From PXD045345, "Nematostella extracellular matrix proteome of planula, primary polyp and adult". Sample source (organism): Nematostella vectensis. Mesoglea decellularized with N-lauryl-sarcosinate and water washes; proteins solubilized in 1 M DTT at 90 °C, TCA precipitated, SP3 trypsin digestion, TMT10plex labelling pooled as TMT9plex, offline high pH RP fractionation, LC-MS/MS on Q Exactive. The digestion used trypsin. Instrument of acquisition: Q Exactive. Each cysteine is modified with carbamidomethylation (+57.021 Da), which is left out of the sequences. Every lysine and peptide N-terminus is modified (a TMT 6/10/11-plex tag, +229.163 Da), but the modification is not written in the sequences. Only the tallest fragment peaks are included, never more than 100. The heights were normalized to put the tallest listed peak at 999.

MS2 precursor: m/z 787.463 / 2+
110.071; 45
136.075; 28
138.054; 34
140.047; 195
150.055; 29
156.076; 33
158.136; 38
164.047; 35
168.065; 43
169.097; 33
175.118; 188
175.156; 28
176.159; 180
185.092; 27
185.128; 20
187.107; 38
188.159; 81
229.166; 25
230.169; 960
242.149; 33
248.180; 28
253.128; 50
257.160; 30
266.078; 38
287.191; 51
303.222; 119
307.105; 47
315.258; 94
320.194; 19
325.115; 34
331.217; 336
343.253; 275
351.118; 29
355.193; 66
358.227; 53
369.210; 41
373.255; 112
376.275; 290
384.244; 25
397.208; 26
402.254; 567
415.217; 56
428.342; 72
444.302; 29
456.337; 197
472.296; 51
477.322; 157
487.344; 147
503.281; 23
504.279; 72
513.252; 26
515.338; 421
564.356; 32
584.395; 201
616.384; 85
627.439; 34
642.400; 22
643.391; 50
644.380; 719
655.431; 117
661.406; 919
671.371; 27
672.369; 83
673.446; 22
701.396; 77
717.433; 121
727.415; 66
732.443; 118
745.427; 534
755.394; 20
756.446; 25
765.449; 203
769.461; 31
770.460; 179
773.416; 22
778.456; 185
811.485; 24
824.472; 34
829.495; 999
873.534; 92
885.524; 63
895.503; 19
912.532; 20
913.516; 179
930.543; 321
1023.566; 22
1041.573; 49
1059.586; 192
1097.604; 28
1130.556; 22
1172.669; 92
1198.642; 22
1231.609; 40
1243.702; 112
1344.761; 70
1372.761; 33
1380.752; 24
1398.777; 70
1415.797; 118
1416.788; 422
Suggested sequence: TAIETPAPSTK
Confidence in the match: firm
Elemental formula: C64[13C]8H122N14[15N]2O22
Intensity explained: 64%
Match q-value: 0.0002
Protein: Coatomer subunit gamma (NEMVEDRAFT_v1g186367, A7S6Q5)
Position in protein: 597-607
Residues whose order the peaks leave open: none
Matched peaks: 829.495 [y6]; 230.169 [tag ion]; 661.406 [y4]; 644.380 [b4]; 402.254 [b2]; 745.427 [b5]; 515.338 [b3]; 331.217 [b1]; 930.543 [y7]; 376.275 [y1]; 1059.586 [y8]; 778.456 [precursor-H2O²⁺]; 913.516 [b7]; 477.322 [y2]; 487.344 [a3]; 717.433 [a5]; 303.222 [a1]; 732.443 [y5]; 1243.702 [y10]; 1172.669 [y9]; 616.384 [a4]; 727.415 [b5-H2O]; 885.524 [a7]; 415.217 [int(AIET)]; 643.391 [y4-H2O]; 1041.573 [y8-H2O]; 824.472 [b6-H2O]; 169.097 [int(PA)]; 564.356 [y3]; 1097.604 [b9]; 185.092 [int(PS)]; 384.244 [b2-H2O]; 811.485 [y6-H2O]; 1198.642 [b10]; 185.128 [int(AI)]; 912.532 [y7-H2O]; 895.503 [b7-H2O]